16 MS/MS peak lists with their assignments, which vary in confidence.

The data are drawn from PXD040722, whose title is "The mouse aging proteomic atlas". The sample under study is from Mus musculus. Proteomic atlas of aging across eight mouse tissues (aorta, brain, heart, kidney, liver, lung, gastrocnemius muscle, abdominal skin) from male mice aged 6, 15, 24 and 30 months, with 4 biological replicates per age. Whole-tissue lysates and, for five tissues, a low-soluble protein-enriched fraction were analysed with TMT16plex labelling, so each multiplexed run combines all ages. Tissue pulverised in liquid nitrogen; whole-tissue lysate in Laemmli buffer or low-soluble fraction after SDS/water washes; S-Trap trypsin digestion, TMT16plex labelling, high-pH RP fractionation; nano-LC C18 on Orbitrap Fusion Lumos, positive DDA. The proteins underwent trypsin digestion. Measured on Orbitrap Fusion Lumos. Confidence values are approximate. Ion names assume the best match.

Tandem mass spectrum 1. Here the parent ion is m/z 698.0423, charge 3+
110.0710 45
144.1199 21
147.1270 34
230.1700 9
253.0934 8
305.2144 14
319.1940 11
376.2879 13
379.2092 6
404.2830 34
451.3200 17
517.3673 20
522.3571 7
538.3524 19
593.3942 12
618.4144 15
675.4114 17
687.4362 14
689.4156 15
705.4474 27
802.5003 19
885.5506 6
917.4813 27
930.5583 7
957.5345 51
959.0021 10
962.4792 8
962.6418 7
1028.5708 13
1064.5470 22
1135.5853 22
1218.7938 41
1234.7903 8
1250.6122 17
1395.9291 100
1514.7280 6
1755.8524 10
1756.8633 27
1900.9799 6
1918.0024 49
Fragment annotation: -
Candidates: none found
Neutral mass: 2091.105 Da

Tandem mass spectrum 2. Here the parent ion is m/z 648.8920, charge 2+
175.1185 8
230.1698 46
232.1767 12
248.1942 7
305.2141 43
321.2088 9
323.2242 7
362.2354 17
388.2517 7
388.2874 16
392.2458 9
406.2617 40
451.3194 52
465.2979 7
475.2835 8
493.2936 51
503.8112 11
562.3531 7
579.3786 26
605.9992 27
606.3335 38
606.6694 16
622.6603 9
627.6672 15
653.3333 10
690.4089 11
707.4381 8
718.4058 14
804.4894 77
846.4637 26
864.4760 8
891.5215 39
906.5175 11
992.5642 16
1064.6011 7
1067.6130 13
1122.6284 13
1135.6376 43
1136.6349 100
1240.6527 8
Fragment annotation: -
Candidates: unidentified
Neutral mass: 1295.769 Da

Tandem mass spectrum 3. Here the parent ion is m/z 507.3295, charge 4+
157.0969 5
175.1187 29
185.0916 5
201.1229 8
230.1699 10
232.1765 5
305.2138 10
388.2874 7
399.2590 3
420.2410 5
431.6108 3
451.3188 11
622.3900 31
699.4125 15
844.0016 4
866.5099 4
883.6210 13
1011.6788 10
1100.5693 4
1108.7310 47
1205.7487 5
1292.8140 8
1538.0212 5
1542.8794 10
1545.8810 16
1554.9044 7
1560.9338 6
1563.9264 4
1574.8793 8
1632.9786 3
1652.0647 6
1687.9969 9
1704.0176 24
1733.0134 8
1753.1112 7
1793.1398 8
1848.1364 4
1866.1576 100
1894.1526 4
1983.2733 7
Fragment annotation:
- 175.1187: y1
- 699.4125: y6
- 305.2138: intact tag
- 1753.1112: b8
- 1652.0647: b7
- 1538.0212: b6
Candidates:
1. [TMTpro]-GK[TMTpro]TK[TMTpro]PLNTVR, 0.80
Neutral mass: 2025.289 Da

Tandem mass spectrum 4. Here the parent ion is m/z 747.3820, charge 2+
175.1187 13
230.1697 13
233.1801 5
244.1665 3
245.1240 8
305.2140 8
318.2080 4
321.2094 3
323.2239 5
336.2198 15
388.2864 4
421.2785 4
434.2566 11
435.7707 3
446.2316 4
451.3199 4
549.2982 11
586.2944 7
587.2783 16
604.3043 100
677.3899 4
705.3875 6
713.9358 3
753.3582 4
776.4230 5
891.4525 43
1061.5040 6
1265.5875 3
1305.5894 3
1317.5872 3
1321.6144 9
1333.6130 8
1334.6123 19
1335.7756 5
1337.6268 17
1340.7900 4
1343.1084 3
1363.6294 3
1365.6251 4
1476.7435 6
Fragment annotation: -
Candidates: not identified
Neutral mass: 1492.749 Da

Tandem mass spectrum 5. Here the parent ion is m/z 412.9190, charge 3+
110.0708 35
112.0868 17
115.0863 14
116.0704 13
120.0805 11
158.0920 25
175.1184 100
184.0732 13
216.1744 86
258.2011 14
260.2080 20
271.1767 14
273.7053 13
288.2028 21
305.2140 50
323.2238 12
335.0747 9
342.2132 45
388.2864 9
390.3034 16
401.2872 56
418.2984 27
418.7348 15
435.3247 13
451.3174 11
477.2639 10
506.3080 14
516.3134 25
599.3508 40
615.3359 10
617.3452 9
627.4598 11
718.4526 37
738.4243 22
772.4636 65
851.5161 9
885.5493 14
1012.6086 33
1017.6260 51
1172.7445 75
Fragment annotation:
- 175.1184: y1
- 772.4636: b4-CH4SO
- 401.2872: y3
- 305.2140: intact tag
- 599.3508: y5-CH4SO
- 418.2984: b1
- 516.3134: y4
- 158.0920: y1-NH3
- 288.2028: y2
- 112.0868: imm(R-NH3)
- 390.3034: a1
- 418.7348: b4++
- 885.5493: b5-CH4SO
- 271.1767: y2-NH3
Candidates:
1. [TMTpro]-LRM[Oxidation]DLIR, 0.90
Mass error: +0.6 ppm
Protein match: Serine/threonine-protein kinase TAO3 (Taok3, Q8BYC6)
Neutral mass: 1235.735 Da
Order taken from the database: R2-M3

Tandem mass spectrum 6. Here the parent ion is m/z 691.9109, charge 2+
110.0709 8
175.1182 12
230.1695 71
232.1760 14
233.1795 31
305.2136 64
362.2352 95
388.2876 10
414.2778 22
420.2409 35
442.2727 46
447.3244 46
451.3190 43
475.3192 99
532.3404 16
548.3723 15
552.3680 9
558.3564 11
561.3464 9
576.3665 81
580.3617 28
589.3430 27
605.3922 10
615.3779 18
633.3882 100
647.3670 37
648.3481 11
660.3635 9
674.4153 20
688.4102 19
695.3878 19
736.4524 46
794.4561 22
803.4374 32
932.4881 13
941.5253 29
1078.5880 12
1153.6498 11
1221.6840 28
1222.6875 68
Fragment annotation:
- 305.2136: intact tag
- 736.4524: y4
- 451.3190: y1
- 647.3670: b3
- 420.2409: b1
- 552.3680: y2
Candidates:
1. [TMTpro]-DINPSTK[TMTpro], 0.40
Neutral mass: 1381.807 Da

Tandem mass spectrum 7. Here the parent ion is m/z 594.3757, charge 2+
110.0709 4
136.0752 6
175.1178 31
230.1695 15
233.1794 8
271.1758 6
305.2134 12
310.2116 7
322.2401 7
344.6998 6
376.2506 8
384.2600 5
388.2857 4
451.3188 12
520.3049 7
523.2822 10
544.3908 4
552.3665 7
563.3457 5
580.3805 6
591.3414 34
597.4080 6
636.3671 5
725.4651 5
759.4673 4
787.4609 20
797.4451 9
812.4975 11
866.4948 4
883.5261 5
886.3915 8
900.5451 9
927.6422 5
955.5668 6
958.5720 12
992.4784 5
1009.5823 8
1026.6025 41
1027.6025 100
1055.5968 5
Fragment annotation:
- 591.3414: b3
- 175.1178: y1
- 305.2134: intact tag
- 812.4975: y7
- 900.5451: b6
- 376.2506: b1
- 310.2116: int(IPV)
- 597.4080: y5
- 580.3805: y5-NH3
- 271.1758: y2-NH3
- 563.3457: a3
- 883.5261: b6-NH3
Candidates:
1. [TMTpro]-AQSIPVLR, 0.35
Neutral mass: 1186.737 Da

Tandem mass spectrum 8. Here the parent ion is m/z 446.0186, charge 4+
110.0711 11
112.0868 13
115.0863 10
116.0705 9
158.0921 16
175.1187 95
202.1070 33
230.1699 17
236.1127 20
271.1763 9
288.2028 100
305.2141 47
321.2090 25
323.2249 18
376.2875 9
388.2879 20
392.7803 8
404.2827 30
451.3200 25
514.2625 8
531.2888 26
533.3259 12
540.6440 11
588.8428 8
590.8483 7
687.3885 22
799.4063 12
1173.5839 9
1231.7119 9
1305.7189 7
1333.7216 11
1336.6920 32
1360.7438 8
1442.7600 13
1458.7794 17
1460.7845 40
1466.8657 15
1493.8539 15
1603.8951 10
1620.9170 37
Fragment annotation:
- 288.2028: y2
- 175.1187: y1
- 305.2141: intact tag
- 404.2827: b1
- 531.2888: y4
- 687.3885: y5
- 158.0921: y1-NH3
- 1493.8539: b7
- 112.0868: imm(R-NH3)
- 799.4063: y6-NH3
- 533.3259: b2
- 1231.7119: y7-NH3
- 376.2875: a1
- 271.1763: y2-NH3
- 1360.7438: y8-NH3
- 514.2625: y4-NH3
Candidates:
1. [TMTpro]-VEK[TMTpro]ERNELR, 0.95
Mass error: +0.0 ppm
Protein match: Unconventional myosin-XVIIIa (Myo18a, Q9JMH9)
Neutral mass: 1780.045 Da
Order taken from the database: K3-E4, N6-E7

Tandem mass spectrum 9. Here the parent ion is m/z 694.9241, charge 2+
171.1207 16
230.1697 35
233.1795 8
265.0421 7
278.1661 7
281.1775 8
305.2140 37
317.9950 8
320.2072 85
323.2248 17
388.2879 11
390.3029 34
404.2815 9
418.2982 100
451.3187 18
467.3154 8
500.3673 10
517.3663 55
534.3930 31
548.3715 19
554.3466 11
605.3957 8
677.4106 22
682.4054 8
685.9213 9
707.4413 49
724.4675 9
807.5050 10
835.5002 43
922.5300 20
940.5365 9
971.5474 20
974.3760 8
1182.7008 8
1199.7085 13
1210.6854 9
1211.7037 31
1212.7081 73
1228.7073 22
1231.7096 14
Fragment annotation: -
Candidates: none found
Neutral mass: 1387.834 Da

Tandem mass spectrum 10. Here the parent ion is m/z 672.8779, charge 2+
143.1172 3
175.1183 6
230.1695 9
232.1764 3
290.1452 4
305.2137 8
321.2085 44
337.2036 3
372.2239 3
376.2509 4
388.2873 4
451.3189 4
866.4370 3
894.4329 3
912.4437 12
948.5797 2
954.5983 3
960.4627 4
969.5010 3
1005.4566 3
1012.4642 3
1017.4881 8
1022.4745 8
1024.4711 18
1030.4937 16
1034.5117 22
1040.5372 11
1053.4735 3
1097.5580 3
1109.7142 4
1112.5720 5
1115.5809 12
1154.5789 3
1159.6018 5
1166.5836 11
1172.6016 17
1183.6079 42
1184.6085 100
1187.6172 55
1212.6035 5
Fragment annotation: -
Candidates: unknown
Neutral mass: 1343.741 Da

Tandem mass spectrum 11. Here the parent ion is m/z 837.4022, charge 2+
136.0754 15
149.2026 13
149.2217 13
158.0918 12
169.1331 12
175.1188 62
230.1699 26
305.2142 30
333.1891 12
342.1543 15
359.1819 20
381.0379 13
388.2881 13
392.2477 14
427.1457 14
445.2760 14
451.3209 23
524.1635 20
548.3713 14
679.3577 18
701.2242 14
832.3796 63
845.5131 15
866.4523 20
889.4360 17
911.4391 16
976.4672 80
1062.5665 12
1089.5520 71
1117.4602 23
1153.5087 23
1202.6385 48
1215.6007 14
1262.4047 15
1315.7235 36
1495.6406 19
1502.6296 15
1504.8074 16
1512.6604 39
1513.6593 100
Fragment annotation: -
Candidates: no confident match
Neutral mass: 1672.790 Da

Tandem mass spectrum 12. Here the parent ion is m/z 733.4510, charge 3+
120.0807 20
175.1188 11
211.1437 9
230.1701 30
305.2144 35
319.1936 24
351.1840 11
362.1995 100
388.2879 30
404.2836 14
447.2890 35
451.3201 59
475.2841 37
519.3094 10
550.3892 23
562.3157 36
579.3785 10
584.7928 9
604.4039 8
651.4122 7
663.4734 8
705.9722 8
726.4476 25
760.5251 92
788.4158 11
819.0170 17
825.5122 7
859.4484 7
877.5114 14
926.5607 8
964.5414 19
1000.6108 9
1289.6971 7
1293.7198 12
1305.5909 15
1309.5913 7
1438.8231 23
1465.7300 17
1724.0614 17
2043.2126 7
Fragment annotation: -
Candidates: no peptide assigned
Neutral mass: 2197.331 Da

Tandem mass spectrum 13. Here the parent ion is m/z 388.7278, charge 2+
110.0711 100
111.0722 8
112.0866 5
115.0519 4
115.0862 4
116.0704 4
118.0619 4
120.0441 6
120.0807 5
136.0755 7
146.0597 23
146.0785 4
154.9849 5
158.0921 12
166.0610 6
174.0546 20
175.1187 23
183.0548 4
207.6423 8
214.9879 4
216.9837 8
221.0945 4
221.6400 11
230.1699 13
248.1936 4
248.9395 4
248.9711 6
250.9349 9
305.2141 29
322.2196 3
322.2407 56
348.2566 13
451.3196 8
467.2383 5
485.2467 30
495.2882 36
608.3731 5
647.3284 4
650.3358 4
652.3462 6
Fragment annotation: -
Candidates: not identified
Neutral mass: 775.441 Da

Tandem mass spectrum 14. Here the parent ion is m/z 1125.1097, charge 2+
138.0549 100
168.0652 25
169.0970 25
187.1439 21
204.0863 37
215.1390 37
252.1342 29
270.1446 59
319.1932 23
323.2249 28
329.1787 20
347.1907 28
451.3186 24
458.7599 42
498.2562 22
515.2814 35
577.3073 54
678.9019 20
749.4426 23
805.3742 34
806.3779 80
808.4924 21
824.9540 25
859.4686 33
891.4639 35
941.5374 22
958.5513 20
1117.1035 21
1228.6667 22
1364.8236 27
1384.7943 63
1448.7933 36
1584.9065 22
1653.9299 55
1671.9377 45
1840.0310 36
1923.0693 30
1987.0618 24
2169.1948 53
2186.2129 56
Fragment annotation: -
Candidates: not identified
Neutral mass: 2248.205 Da

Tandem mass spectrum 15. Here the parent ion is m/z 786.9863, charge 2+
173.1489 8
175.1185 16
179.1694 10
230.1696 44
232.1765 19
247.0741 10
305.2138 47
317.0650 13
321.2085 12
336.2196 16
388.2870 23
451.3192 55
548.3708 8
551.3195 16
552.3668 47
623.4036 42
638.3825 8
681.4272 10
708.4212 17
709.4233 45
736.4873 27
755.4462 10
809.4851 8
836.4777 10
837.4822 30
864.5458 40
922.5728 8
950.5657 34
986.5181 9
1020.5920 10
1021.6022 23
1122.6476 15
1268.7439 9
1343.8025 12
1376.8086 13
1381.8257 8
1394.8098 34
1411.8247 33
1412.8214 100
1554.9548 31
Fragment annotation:
- 451.3192: y1
- 552.3668: y2
- 305.2138: intact tag
- 623.4036: y3
- 950.5657: b6
- 837.4822: b5
- 736.4873: y4
- 1021.6022: b7
- 1122.6476: b8
- 922.5728: a6
- 809.4851: a5
- 638.3825: b3
Candidates:
1. [TMTpro]-GYLQALATK[TMTpro], 0.65
2. [TMTpro]-GYLAQLATK[TMTpro], 0.05
The peaks leave doubt about the order of one residue pair.
Neutral mass: 1571.958 Da

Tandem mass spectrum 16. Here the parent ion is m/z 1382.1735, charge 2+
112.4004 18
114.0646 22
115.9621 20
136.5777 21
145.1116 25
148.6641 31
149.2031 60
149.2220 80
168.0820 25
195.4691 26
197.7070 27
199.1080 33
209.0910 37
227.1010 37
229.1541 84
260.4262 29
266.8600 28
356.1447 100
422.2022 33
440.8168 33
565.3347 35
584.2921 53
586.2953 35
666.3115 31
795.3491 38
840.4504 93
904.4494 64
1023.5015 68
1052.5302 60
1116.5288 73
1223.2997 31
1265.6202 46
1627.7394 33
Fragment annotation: -
Candidates: not identified
Neutral mass: 2762.332 Da